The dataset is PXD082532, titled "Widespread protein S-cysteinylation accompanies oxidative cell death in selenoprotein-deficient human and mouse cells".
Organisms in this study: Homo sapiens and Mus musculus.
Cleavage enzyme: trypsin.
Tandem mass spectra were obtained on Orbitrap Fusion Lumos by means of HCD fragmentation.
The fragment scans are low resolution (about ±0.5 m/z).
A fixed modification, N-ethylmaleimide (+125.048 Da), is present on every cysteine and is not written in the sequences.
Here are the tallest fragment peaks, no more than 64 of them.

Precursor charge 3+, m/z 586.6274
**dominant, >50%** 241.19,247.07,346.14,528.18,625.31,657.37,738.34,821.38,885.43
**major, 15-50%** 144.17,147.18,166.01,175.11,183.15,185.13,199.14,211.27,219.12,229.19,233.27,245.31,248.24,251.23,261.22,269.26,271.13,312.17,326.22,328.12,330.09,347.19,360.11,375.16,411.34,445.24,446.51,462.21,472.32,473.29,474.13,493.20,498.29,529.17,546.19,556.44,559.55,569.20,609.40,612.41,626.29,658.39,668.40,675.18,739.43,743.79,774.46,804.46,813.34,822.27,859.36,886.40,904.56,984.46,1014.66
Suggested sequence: [Acetyl]-FGVVTEVVM[Oxidation]IYDAEK, 85%
Mods: acetylation on the N-terminus and oxidation on M9 | Chemical formula: C80H124N16O26S | Calculated mass: 1756.8593 Da | Bond coverage: 12 of 14
Fragment ions:
- 147.18: y1
- 347.19: y3
- 462.21: y4
- 625.31: y5
- 738.34: y6
- 885.43: y7
- 984.46: y8
- 493.20: y8^2+
- 657.37: y11^2+
- 247.07: b2
- 346.14: b3
- 445.24: b4
- 546.19: b5
- 675.18: b6
- 774.46: b7
- 328.12: b3-H2O
- 219.12: a2
- 626.29: y5 13C
- 739.43: y6 13C
- 886.40: y7 13C